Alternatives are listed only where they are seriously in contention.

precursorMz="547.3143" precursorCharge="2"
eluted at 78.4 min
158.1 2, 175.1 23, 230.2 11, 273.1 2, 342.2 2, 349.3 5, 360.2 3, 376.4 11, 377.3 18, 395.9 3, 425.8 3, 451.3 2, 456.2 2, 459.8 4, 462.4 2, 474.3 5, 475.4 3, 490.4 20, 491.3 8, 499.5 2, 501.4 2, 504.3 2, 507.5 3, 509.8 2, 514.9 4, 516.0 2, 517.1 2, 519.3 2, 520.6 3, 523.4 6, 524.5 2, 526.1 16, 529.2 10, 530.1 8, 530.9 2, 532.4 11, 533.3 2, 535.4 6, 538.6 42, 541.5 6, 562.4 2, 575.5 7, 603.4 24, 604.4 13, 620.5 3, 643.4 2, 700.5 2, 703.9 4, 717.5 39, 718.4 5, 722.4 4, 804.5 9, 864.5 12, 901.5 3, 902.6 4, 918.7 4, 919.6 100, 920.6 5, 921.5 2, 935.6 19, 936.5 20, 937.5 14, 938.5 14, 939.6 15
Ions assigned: 175.1: y(1), 604.4: y(5), 490.4: b(2), 603.4: b(3), 804.5: b(5), 919.6: b(6), 360.2: y(3)-17, 474.3: y(4)-17, 901.5: b(6)-18, 902.6: b(6)-17, 349.3: a(1), 462.4: a(2), 575.5: a(3), 377.3: b(1) or y(3), 717.5: y(6) or b(4), 538.6: precursor-18^2+, 920.6: b(6) iso1
ID: [TMT6plex]-FLLNSDR
Certainty: near certain
Monoisotopic mass: 1092.6130 Da; Matched intensity: 55%; Neutral mass: 1092.614 Da; Residues whose order the peaks leave open: F1-L2, N4-S5

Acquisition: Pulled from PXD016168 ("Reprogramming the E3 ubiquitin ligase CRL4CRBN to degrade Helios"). The origin of the sample is Homo sapiens. Sample details: run type: fraction series; strain: Jurkat; material: cells; health: T-cell acute lymphoblastic leukemia cell line; time: 4 hours; tmt channels: vehicle (DMSO) x3, ALV1 1 µM, ALV2 1 µM; fraction: 20. Digestion: trypsin. These are CID spectra acquired on Orbitrap Fusion Lumos. The fragment scans are low resolution (about ±0.5 m/z).